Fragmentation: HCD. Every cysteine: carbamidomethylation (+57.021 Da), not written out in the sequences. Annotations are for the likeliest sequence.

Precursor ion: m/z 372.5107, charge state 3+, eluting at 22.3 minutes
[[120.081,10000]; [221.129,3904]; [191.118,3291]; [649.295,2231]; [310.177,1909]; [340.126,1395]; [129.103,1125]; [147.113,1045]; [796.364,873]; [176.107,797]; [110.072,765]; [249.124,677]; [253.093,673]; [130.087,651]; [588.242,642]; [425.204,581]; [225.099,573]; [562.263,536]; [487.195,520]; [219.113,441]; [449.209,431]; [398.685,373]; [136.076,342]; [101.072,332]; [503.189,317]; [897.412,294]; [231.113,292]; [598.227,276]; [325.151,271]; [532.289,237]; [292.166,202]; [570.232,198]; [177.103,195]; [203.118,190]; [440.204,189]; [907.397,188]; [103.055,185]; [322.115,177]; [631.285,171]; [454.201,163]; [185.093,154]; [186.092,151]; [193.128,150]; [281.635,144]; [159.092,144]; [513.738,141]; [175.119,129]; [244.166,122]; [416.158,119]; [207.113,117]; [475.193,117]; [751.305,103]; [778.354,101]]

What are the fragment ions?
147.113 [y1], 310.177 [y2], 425.204 [y3], 562.263 [y4], 281.635 [y4++], 649.295 [y5], 325.151 [y5++], 796.364 [y6], 398.685 [y6++], 897.412 [y7], 449.209 [y7++], 219.113 [b2], 129.103 [y1-H2O], 130.087 [y1-NH3], 631.285 [y5-H2O], 778.354 [y6-H2O], 440.204 [y7-H2O++], 513.738 [y8-H2O++], 191.118 [a2], 292.166 [a3], 221.129 [FT-CO internal], 225.099 [SH internal], 231.113 [FT-H2O internal], 249.124 [FT internal], 253.093 [HD internal], 322.115 [SHD-H2O internal], 340.126 [SHD internal], 416.158 [HDY internal], 487.195 [FSHD internal], 503.189 [SHDY internal], 110.072 [Imm-H], 120.081 [Imm-F], 136.076 [Imm-Y]

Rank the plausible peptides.
AFTFSHDYK (confident)

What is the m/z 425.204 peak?
For m/z 425.204, the assignment is y3: the last 3 residues (DYK), charge 1+.

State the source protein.
Apolipoprotein B-100 (APOB, P04114), residues 1939 to 1947.